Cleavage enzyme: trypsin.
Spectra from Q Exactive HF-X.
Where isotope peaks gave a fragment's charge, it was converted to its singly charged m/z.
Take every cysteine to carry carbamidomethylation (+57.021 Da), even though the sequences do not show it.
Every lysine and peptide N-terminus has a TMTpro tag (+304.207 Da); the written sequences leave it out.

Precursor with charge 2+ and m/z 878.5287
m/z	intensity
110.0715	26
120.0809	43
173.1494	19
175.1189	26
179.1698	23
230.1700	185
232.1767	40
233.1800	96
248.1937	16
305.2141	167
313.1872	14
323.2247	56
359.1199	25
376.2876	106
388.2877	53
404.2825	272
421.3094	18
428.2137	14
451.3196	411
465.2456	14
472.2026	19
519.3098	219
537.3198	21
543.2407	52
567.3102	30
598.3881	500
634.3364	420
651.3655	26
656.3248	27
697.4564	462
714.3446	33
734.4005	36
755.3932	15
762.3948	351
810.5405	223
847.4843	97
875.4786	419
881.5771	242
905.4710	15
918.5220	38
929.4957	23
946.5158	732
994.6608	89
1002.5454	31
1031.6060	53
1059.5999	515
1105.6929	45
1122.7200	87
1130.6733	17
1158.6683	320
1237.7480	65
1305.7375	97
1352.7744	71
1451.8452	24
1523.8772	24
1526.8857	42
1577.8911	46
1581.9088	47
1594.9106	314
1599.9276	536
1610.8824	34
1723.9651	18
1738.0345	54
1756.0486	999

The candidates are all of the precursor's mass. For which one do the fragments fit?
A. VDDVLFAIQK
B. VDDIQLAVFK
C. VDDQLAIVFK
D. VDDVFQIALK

Candidate C: VDDQLAIVFK.

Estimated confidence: near certain
Fragment assignments:
- immonium F, 120.0809
- whole tag, 305.2141
- internal-QLA, 313.1872
- internal-DDQ, 359.1199
- a1, 376.2876
- b1, 404.2825
- internal-DQLA, 428.2137
- y1, 451.3196
- internal-DDQL, 472.2026
- b2, 519.3098
- y2, 598.3881
- b3, 634.3364
- y3, 697.4564
- a4, 734.4005
- b4, 762.3948
- y4, 810.5405
- a5, 847.4843
- b5, 875.4786
- y5, 881.5771
- a6, 918.5220
- b6-NH3, 929.4957
- b6, 946.5158
- y6, 994.6608
- a7, 1031.6060
- b7, 1059.5999
- y7-NH3, 1105.6929
- y7, 1122.7200
- a8, 1130.6733
- b8, 1158.6683
- y8, 1237.7480
- b9, 1305.7375
- y9, 1352.7744
- p, 1756.0486